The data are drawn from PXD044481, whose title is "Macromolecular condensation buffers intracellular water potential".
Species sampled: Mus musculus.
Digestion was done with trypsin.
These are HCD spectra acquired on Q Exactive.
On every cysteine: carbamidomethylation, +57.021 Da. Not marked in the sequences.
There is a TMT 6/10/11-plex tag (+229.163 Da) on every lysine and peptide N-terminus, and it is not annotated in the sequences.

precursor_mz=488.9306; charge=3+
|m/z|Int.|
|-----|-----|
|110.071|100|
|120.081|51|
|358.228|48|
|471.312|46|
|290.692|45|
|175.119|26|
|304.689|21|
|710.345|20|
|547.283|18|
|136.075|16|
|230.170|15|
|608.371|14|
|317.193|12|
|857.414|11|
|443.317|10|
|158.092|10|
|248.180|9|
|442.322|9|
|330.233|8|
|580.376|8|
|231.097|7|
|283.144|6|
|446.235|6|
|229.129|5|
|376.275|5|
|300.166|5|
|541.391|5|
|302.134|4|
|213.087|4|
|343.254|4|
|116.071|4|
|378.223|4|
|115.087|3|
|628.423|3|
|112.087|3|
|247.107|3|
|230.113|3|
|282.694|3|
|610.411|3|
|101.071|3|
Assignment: QLHFYTEAAR
Match probability: 99%
Modified residues: only the fixed ones
Chemical formula: C64[13C]4H102N17[15N]O18
Monoisotopic mass: 1463.7724 Da
Error: -1.7 ppm
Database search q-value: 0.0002
From protein: Coiled-coil and C2 domain-containing protein 1A (Cc2d1a, Q8K1A6)
Location: 904-913
Species: Mus musculus
Neutral mass: 1463.770 Da
Fragment ions: 110.071 -> immonium H | 120.081 -> immonium F | 358.228 -> b(1) | 471.312 -> b(2) | 175.119 -> y(1) | 304.689 -> b(3)++ | 710.345 -> y(6) | 547.283 -> y(5) | 136.075 -> immonium Y | 230.170 -> tag ion | 608.371 -> b(3) | 317.193 -> y(3) | 857.414 -> y(7) | 443.317 -> a(2) | 158.092 -> y(1)-NH3 | 330.233 -> a(1) | 580.376 -> a(3) | 231.097 -> internal TE | 446.235 -> y(4) | 229.129 -> y(2)-NH3 | 300.166 -> y(3)-NH3 | 302.134 -> internal TEA | 213.087 -> internal TE-H2O | 378.223 -> b(4)++ | 112.087 -> immonium R-NH3 | 101.071 -> immonium Q